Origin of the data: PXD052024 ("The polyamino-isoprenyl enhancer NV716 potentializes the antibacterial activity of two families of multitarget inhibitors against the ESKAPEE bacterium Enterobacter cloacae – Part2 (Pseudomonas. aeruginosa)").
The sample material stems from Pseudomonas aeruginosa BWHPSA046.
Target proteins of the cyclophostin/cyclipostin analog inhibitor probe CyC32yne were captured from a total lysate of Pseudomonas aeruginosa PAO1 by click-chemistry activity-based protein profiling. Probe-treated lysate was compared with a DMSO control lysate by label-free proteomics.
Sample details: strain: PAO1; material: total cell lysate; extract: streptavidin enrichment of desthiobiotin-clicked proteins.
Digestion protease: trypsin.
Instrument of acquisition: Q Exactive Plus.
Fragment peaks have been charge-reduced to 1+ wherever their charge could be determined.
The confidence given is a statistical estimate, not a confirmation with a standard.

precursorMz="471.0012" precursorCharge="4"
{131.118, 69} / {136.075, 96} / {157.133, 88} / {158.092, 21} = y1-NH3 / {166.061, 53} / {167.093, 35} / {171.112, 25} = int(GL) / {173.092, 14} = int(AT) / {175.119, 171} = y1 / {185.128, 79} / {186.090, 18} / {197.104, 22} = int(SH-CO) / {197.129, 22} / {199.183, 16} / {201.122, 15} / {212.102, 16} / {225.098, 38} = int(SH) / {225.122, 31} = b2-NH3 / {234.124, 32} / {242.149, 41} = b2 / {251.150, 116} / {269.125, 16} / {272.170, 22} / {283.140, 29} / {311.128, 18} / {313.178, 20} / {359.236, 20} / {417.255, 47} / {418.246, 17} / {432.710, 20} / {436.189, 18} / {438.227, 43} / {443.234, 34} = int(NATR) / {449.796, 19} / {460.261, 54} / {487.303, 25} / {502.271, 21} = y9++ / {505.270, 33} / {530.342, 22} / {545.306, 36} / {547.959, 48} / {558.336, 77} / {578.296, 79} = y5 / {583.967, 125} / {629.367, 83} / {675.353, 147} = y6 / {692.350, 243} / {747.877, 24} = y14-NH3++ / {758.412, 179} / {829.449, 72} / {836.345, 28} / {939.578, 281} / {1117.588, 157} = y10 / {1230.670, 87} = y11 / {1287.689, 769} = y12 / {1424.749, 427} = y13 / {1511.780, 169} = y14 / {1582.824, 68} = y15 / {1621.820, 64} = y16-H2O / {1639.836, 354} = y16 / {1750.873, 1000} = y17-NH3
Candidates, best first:
- IQGASHGLNATRPAAFNR | 99%
PTMs: none
Formula: C80H129N29O24
Intensity explained: 63%
Cleavages seen: 11 of 17
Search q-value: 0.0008
Neutral mass: 1879.976 Da
Stretches of unproven order: I1-Q2, A10-R12, A14-N17